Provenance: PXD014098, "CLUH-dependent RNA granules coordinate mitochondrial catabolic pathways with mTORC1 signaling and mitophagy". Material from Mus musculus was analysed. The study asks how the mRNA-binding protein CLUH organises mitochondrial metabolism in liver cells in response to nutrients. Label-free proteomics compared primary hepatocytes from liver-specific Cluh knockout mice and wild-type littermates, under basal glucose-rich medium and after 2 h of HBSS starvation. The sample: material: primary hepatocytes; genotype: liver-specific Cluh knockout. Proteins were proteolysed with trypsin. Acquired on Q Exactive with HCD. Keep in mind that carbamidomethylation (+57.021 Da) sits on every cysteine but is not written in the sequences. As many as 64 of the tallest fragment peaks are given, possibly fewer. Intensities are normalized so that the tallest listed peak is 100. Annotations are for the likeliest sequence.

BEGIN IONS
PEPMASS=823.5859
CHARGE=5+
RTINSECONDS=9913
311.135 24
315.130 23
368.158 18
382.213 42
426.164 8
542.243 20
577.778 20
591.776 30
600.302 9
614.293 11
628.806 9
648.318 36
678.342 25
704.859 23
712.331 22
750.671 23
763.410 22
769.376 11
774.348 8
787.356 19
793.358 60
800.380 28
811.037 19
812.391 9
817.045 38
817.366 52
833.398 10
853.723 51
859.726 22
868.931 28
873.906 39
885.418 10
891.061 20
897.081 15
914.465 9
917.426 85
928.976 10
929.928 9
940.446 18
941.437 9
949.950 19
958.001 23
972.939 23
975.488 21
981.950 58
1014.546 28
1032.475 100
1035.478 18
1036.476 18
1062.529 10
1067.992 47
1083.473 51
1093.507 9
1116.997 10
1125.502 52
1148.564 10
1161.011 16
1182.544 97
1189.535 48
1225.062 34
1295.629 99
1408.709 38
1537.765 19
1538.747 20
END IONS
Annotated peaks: int AGAD at 315.130; y6^2 at 382.213; b10^2 at 542.243; b11^2 at 591.776; y10^2 at 600.302; b5 at 614.293; y11^2 at 628.806; b12^2 at 648.318; y12^2 at 678.342; b13^2 at 704.859; y19^3 at 712.331; y20^3 at 750.671; y6 at 763.410; b14^2 at 769.376; y21^3 at 774.348; y22^3 at 793.358; y14^2 at 800.380; y23^3 at 817.045; b15^2 at 833.398; y24^3 at 859.726; b16^2 at 868.931; y15^2 at 873.906; y16^2 at 917.426; y26^3 at 940.446; y17-CH4SO^2 at 949.950; y17-H2O^2 at 972.939; y8 at 975.488; y17^2 at 981.950; y18^2 at 1032.475; y9 at 1062.529; y19^2 at 1067.992; b10 at 1083.473; y20-CH4SO^2 at 1093.507; y20-NH3^2 at 1116.997; y20^2 at 1125.502; y21^2 at 1161.011; b11 at 1182.544; y22^2 at 1189.535; y23^2 at 1225.062; b12 at 1295.629; b13 at 1408.709; b14 at 1537.765
Assignment: FLSEHPGGEEVLLEQAGADATESFEDVGHSPDAREM[+15.9949]LK, probability 0.99
Elemental formula: C176H269N47O65S
Matched intensity: 77%
Protein: Cytochrome b5 type B (Cyb5b, Q9CQX2)
Location: 51-88
Species: Mus musculus
Measured neutral mass: 4112.893 Da